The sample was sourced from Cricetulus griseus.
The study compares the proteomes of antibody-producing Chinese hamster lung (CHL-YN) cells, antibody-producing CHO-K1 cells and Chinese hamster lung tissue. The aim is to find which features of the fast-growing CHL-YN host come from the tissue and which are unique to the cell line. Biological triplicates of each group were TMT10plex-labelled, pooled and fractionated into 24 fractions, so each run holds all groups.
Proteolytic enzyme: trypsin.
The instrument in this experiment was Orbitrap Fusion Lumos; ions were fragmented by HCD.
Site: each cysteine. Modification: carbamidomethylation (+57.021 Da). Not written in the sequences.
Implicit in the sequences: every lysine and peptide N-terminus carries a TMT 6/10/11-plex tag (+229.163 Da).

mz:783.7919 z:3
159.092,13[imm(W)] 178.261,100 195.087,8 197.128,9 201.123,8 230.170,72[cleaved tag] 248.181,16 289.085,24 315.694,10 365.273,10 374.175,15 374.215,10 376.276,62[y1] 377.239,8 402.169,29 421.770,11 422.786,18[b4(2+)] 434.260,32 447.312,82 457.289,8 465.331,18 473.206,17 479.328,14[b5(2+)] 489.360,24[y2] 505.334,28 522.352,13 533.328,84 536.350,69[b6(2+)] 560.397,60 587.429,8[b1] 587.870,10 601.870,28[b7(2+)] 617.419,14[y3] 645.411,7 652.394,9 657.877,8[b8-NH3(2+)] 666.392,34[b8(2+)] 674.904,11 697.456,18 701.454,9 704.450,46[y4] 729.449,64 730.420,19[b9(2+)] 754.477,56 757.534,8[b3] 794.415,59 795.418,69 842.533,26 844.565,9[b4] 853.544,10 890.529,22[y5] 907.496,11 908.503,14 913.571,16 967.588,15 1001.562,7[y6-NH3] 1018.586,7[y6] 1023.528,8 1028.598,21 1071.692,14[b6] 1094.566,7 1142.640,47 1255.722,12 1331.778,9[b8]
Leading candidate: KGISLNMEQWSQLK
How sure: 99%
Other candidates: nothing close
Modifications: only the fixed ones
Elemental formula: C97[13C]12H180N23[15N]3O28S
Share of listed intensity explained: 31%
Bonds covered: 12 of 13
Precursor neutral mass: 2348.354 Da
Further peaks fit a co-eluting peptide: FGVPVIADGGIQNVGHIAK, charge 3, m/z 784.13; its peaks: b2 434.260, y2 447.312, b3 533.328, y3 560.397, y4 697.456, b5 729.449, y5 754.477, b6 842.533, y6 853.544, b7 913.571, y7 967.588, b8 1028.598, b10 1142.640, b11 1255.722